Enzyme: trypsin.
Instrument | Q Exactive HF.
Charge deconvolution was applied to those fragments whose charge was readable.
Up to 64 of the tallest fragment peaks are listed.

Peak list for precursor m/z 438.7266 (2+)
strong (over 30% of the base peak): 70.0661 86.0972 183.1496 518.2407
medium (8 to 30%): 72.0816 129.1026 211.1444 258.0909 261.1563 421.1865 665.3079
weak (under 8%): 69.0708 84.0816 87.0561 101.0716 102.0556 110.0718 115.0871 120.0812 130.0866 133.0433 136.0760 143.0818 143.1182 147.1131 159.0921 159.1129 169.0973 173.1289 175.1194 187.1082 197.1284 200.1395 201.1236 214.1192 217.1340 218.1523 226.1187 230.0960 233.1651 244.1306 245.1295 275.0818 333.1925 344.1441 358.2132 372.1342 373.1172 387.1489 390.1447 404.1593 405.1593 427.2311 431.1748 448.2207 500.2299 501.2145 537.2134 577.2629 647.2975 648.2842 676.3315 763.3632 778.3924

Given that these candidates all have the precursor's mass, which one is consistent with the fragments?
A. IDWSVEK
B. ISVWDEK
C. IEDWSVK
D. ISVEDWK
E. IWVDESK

D, ISVEDWK.

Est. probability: 99%
Annotated peaks:
Imm-V: 72.0816
Imm-K-NH3: 84.0816
Imm-L/I: 86.0972
Imm-E: 102.0556
y1-H2O: 129.1026
y1-NH3: 130.0866
y1: 147.1131
Imm-W: 159.0921
a2: 173.1289
b2: 201.1236
y2: 333.1925
y3: 448.2207
y4: 577.2629
y5: 676.3315
y6: 763.3632